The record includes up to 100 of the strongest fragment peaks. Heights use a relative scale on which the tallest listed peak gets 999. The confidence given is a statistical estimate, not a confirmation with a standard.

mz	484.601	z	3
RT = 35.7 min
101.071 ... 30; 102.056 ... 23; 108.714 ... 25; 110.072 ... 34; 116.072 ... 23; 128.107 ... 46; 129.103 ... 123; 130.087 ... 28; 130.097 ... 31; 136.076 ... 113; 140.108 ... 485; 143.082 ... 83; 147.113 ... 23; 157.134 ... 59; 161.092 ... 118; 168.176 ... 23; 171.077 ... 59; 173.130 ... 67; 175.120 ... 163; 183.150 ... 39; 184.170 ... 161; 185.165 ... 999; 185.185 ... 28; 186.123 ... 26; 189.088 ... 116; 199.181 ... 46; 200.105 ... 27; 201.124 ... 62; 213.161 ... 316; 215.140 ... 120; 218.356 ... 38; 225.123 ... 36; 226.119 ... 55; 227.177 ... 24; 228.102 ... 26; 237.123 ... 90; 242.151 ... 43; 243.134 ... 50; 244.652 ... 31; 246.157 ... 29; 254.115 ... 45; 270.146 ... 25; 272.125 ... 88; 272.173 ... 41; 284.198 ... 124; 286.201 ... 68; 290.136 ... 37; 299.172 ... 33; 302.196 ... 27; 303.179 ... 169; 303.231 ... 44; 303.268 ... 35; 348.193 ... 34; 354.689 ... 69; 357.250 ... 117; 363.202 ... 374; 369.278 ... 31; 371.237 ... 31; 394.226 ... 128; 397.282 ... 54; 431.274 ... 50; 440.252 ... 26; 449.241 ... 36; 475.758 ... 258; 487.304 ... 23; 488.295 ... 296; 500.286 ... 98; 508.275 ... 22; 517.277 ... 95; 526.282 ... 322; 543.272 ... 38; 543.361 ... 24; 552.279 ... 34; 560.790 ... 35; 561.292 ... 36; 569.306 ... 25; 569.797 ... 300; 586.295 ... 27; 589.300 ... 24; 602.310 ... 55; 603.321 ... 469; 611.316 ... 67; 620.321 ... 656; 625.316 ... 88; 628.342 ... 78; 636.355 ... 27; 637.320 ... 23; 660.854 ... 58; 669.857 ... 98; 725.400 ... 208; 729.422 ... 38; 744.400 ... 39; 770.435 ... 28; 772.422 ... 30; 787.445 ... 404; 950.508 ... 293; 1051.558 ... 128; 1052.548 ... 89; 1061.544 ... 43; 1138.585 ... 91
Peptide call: IVTSTYK(prop)DGKGAR (confidence 90%)
Mods: propionylation on K7
Elemental formula: C63H106N18O21
Matched intensity: 61%
Backbone bonds with an ion: 12 of 12
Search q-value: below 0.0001
Source protein: Cathepsin Z (CTSZ, Q9UBR2)
Position in protein: 275-287
Precursor neutral mass: 1450.781 Da
Order not fixed by the main ion series: none
Peak annotations:
| m/z | ion |
|---|---|
| 175.120 | y1 |
| 246.157 | y2 |
| 303.179 | y3 |
| 431.274 | y4 |
| 488.295 | y5 |
| 244.652 | y5++ |
| 603.321 | y6 |
| 787.445 | y7 |
| 394.226 | y7++ |
| 950.508 | y8 |
| 475.758 | y8++ |
| 1051.558 | y9 |
| 526.282 | y9++ |
| 1138.585 | y10 |
| 569.797 | y10++ |
| 620.321 | y11++ |
| 669.857 | y12++ |
| 213.161 | b2 |
| 586.295 | y6-NH3 |
| 517.277 | y9-H2O++ |
| 560.790 | y10-H2O++ |
| 611.316 | y11-H2O++ |
| 660.854 | y12-H2O++ |
| 185.165 | a2 |
| 161.092 | int(TS-CO) |
| 171.077 | int(TS-H2O) |
| 173.130 | int(VT-CO) |
| 186.123 | int(GK) |
| 189.088 | int(TS) |
| 201.124 | int(VT) |
| 272.125 | int(TST-H2O) |
| 290.136 | int(TST) |
| 348.193 | int(YK(prop)) |
| 449.241 | int(TYK(prop)) |
| 136.076 | imm(Y) |
| 561.292 | y10-H2O++ isotope |

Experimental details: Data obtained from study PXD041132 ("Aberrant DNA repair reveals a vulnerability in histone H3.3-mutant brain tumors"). Source species: Homo sapiens. Sample details: strain: U2OS; material: cells (histone gel bands from total extract). The proteins were cleaved with trypsin. Mass spectrometer Q Exactive HF, fragmentation HCD.